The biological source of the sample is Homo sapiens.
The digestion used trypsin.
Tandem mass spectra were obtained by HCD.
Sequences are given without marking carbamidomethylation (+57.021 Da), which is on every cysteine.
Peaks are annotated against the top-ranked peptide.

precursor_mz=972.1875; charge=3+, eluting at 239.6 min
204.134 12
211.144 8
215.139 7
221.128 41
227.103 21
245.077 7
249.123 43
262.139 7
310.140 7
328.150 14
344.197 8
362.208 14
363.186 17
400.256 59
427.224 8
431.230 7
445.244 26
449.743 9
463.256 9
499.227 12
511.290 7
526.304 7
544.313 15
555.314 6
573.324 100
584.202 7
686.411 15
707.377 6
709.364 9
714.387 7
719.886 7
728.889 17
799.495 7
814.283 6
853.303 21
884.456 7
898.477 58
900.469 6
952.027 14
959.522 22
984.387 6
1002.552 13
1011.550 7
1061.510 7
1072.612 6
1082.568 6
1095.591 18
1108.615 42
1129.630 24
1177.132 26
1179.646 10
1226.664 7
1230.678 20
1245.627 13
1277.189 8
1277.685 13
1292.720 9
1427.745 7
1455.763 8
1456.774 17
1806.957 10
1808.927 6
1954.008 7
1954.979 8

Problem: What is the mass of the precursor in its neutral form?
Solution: Take the m/z, subtract 1.00728, multiply what remains by 3, and you get 2913.541 Da.

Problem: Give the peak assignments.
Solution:
ion	m/z
y2 +GK	204.134
y4 +PV	400.256
y6 +WQ	714.387
y8 +PS	898.477
y8 2+	449.743
y10 +PL	1108.615
y11 +A	1179.646
y17 2+	952.027
y18 2+ +T	1002.552
y19 2+ +W	1095.591
y20 2+ +Y	1177.132
y21 2+ +V	1226.664
y22 2+ +T	1277.189
b2 +TF	249.123
b3 +L	362.208
b4 +T	463.256
b15	1806.957
y5-NH3	511.290
b3-H2O	344.197
b4-H2O	445.244
b5-H2O	544.313
b6-H2O	707.377
a2	221.128
int(PL)	211.144
int(LT)	215.139
int(PE)	227.103
int(TPE-H2O)	310.140
int(TPE)	328.150
int(PSWQ)	499.227
int(PLPSWQ)	709.364
y22 2+ isotope	1277.685

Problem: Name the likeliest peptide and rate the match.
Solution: TFLTVYWTPERVELAPLPSWQPVGK
Estimated probability: 99%

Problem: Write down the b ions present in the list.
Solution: b2, b3, b4 and b15.